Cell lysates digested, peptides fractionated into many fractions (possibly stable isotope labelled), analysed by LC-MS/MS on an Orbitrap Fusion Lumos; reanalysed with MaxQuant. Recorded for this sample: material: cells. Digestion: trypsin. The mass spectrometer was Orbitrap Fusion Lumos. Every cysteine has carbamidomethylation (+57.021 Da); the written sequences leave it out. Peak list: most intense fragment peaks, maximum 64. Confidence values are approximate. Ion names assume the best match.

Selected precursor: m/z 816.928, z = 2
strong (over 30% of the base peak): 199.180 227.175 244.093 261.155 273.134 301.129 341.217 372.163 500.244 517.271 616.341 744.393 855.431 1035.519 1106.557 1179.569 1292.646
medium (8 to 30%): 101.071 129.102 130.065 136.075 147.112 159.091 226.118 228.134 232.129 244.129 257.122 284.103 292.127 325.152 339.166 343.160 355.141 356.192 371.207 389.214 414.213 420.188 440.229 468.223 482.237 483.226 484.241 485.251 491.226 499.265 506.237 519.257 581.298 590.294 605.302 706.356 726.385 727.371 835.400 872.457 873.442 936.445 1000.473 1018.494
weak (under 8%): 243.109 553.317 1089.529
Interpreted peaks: 147.112 y1 | 261.155 y2 | 389.214 y3 | 517.271 y4 | 616.341 y5 | 744.393 y6 | 872.457 y7 | 1035.519 y8 | 1106.557 y9 | 1292.646 y10 | 227.175 b2 | 341.217 b3 | 129.102 y1-H2O | 244.129 y2-NH3 | 499.265 y4-H2O | 500.244 y4-NH3 | 727.371 y6-NH3 | 855.431 y7-NH3 | 1018.494 y8-NH3 | 1089.529 y9-NH3 | 199.180 a2 | 228.134 int(LN) | 243.109 int(QN) | 257.122 int(QQ) | 273.134 int(NW-CO) | 292.127 int(YQ) | 301.129 int(NW) | 356.192 int(QQV) | 372.163 int(NWA) | 414.213 int(LNW) | 420.188 int(YQQ) | 485.251 int(LNWA) | 491.226 int(AYQQ) | 519.257 int(YQQV) | 101.071 immonium Q | 136.075 immonium Y | 159.091 immonium W
Candidate: LLNWAYQQVQQNK
ID confidence: high, 99%
Modified residues: none; Molecular formula: C74H113N21O21; Bonds covered: 11 of 12; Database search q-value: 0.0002; Measured neutral mass: 1631.841 Da